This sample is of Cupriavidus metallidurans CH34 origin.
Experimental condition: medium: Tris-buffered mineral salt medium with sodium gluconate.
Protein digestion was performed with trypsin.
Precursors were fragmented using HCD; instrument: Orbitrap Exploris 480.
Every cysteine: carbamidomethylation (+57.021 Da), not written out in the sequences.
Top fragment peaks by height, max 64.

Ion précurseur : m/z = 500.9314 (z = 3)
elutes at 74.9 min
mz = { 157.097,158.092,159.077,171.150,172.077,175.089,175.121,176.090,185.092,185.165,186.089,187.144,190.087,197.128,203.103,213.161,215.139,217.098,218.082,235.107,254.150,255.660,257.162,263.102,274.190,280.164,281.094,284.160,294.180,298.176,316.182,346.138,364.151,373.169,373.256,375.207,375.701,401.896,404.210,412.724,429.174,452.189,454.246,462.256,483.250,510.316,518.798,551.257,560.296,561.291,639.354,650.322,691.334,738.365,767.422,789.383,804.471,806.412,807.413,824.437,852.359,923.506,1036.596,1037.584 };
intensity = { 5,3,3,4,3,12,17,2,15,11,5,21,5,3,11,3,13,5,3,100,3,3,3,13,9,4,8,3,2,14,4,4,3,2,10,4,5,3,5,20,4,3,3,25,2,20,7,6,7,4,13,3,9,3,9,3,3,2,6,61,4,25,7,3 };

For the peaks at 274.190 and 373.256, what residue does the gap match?
The observed gap, 99.066, agrees with the residue mass of valine (V), 99.068.

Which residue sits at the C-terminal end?
Arginine, R.

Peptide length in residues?
Residues: 13.

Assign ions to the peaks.
175.121 [y1], 274.190 [y2], 373.256 [y3], 510.316 [y4], 255.660 [y4^2], 639.354 [y5], 767.422 [y6], 824.437 [y7], 412.724 [y7^2], 923.506 [y8], 462.256 [y8^2], 1036.596 [y9], 518.798 [y9^2], 263.102 [b2], 364.151 [b3], 158.092 [y1-NH3], 257.162 [y2-NH3], 375.207 [y6-H2O^2], 375.701 [y6-NH3^2], 807.413 [y7-NH3], 404.210 [y7-NH3^2], 346.138 [b3-H2O], 235.107 [a2], 157.097 [VG internal], 185.092 [TT-H2O internal], 185.165 [LV-CO internal], 186.089 [GQ internal], 187.144 [TL-CO internal], 197.128 [TL-H2O internal], 203.103 [TT internal], 213.161 [LV internal], 215.139 [TL internal], 452.189 [GQEH internal]

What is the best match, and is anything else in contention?
DFTTLVGQEHVVR [99%]